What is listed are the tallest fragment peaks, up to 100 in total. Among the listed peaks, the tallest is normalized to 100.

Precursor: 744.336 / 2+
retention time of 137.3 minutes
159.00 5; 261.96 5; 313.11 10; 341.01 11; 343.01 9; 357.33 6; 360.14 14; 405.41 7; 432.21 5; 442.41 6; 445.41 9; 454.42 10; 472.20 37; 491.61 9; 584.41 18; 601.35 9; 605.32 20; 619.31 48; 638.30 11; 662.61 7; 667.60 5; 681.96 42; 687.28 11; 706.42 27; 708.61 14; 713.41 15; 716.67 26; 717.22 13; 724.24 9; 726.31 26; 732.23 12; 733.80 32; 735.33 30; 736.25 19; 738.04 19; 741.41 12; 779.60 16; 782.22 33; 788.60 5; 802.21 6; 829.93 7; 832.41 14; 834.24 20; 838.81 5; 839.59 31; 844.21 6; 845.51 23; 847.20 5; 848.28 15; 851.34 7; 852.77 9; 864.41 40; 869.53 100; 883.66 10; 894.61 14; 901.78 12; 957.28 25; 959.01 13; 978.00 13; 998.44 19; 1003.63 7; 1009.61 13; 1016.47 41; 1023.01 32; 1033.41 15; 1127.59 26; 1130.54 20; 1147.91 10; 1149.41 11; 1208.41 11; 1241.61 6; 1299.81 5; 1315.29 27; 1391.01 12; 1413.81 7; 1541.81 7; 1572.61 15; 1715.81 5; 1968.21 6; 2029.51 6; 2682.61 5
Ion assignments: 261.96 is y2+ +DK; 605.32 is y5+ +DEV; 706.42 is y6+ +T; 869.53 is y7+ +Y; 1016.47 is y8+ +F; 687.28 is y11++ +GWL; 472.20 is b4+; 619.31 is b5+ +F; 782.22 is b6+ +Y; 883.66 is b7+ +T; 998.44 is b8+ +D; 1127.59 is b9+ +E; 851.34 is y7-H2O+; 341.01 is b3-H2O+; 454.42 is b4-H2O+; 601.35 is b5-H2O+; 1208.41 is b10-H2O+; 735.33 is prec-H2O++; 159.00 is imm. W
Ranked matches: {"DGWLFYTDEVDK": "confident"}
Modified residues: none
Chemical formula: C69H94N14O23
Intensity explained: 35%
Protein: AMP-binding enzyme (dnm_063620, A0A975BRD5)
Location: 162-173
Species: Desulfonema magnum
Neutral mass: 1486.657 Da
Residues the ladder does not order: G2-L4, D11-K12

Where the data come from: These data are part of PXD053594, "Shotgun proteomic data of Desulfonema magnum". The sample material stems from Desulfonema magnum str. Montpellier. Recorded for this sample: material: cells; medium: benzoate; extract: whole-cell lysate, in-solution tryptic digest (shotgun). The proteins were cleaved with trypsin. The peptides were measured on Bruker Daltonics amaZon series. Fragment tolerance: 0.5 m/z.